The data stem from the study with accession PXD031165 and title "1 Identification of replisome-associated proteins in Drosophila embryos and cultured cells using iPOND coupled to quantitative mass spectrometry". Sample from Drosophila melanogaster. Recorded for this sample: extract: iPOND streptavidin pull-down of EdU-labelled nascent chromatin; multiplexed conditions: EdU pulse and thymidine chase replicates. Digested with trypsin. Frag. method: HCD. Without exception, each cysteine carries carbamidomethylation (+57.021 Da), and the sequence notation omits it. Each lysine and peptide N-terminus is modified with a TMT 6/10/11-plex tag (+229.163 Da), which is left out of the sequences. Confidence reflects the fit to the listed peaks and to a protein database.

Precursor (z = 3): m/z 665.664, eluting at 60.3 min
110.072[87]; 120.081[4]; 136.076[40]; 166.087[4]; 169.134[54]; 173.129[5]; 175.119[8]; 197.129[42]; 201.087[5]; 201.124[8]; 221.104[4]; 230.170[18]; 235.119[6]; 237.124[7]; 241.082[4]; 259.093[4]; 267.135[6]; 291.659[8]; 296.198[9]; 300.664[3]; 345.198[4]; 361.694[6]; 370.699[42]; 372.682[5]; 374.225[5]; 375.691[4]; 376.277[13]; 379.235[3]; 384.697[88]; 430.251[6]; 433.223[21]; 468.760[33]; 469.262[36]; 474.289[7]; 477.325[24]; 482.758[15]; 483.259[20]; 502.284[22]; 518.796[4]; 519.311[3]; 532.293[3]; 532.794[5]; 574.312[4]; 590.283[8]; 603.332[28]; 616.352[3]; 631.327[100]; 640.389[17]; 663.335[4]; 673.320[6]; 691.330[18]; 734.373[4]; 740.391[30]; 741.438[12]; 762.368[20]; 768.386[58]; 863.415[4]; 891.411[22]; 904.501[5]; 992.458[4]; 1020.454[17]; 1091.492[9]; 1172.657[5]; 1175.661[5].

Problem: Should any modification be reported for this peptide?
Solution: None.

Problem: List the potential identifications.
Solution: {"AECTAEEAYTYTK": 0.99}

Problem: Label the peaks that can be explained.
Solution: 136.076 [Imm-Y]; 477.325 [y2]; 891.411 [b6]; 762.368 [b5]; 691.330 [b4]; 230.170 [intact tag]; 640.389 [y3]; 1020.454 [b7]; 376.277 [y1]; 741.438 [y4]; 1091.492 [b8]; 590.283 [b3]; 673.320 [b4-H2O]; 430.251 [b2]; 904.501 [y5]; 863.415 [a6]; 992.458 [a7]; 663.335 [a4]; 734.373 [a5]

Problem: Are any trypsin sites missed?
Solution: None.

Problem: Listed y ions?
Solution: y1, y2, y3, y4 and y5.

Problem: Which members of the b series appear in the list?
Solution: b2, b3, b4, b5, b6, b7 and b8.

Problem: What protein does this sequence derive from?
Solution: Malic enzyme (Men, Q9NIW2), residues 618 to 630 (shared; other genes: 8).